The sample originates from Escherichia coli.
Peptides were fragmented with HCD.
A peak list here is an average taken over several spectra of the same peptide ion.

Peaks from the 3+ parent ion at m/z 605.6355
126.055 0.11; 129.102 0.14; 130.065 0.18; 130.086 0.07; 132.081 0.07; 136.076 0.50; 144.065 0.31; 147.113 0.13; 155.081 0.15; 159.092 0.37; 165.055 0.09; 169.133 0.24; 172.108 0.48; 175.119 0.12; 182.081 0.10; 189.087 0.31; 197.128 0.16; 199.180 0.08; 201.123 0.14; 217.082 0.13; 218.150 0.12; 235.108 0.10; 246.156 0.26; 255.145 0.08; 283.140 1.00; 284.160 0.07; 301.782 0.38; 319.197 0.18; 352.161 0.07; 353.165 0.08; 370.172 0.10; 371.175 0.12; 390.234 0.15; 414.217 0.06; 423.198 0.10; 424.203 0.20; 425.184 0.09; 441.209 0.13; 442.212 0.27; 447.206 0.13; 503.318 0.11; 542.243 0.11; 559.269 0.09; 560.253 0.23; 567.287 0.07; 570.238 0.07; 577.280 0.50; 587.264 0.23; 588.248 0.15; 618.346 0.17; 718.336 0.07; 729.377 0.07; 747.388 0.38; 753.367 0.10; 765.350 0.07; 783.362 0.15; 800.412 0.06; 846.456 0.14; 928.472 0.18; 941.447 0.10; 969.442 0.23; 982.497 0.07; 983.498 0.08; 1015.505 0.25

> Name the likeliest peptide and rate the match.
DTPRPESWVEDIATAK (0.99)

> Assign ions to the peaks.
[(129.10, "y1-H2O"), (130.09, "y1-NH3"), (147.11, "y1"), (159.09, "imm W"), (189.09, "a2"), (201.12, "y2-NH3"), (217.08, "b2"), (218.15, "y2"), (319.20, "y3"), (390.23, "y4"), (503.32, "y5"), (567.29, "b5"), (618.35, "y6"), (729.38, "y7-H2O"), (747.39, "y7"), (753.37, "int. PRPESW"), (765.35, "b7-H2O"), (783.36, "b7"), (846.46, "y8"), (941.45, "a8"), (969.44, "b8"), (1015.51, "y9-NH3")]

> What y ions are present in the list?
y1, y2, y3, y4, y5, y6, y7 and y8.